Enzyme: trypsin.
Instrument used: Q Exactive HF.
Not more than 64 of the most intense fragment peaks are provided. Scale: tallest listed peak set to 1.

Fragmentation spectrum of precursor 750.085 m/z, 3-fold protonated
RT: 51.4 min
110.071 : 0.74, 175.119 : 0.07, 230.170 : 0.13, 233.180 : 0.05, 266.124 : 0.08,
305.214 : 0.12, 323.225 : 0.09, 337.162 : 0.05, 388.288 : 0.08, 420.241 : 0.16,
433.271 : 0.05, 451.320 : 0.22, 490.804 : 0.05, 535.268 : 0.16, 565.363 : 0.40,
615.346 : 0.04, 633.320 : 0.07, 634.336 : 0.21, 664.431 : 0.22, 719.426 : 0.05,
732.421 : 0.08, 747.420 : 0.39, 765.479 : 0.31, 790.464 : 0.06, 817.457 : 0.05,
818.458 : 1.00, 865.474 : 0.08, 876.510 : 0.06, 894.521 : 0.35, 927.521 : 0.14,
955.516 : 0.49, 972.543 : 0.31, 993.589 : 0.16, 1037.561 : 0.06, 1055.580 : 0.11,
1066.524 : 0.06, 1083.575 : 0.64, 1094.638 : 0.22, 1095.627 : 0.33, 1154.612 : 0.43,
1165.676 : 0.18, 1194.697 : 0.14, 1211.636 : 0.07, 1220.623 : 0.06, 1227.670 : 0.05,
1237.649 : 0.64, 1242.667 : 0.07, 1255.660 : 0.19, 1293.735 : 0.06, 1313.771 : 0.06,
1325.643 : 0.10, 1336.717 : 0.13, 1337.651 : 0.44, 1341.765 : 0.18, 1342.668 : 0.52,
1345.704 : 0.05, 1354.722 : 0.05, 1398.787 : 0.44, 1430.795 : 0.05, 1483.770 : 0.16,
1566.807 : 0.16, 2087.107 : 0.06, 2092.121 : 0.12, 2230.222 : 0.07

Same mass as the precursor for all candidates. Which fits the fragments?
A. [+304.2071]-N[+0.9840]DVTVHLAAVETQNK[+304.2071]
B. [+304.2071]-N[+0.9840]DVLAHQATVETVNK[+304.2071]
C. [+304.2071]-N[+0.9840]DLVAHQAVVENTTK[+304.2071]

B fits best. Matched b and y ions: 5 for A, 21 for B and 12 for C.

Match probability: 99%
Peak labels: y1+ (451.320) | y2+ (565.363) | y3+ (664.431) | y4+ (765.479) | y5+ (894.521) | y6+ (993.589) | y7+ (1094.638) | y8+ (1165.676) | y9+ (1293.735) | y10+ (1430.795) | b1+ (420.241) | b2+ (535.268) | b3+ (634.336) | b4+ (747.420) | b5+ (818.458) | b6+ (955.516) | b7+ (1083.575) | b8+ (1154.612) | b9+ (1255.660) | b10+ (1354.722) | b11+ (1483.770) | y5-H2O+ (876.510) | b9-H2O+ (1237.649) | b10-H2O+ (1336.717) | b12-H2O+ (1566.807) | a4+ (719.426) | a5+ (790.464) | a6+ (927.521) | a7+ (1055.580) | a9+ (1227.670) | internal HQ (266.124) | internal AHQ (337.162) | imm(H) (110.071) | tag ion (305.214)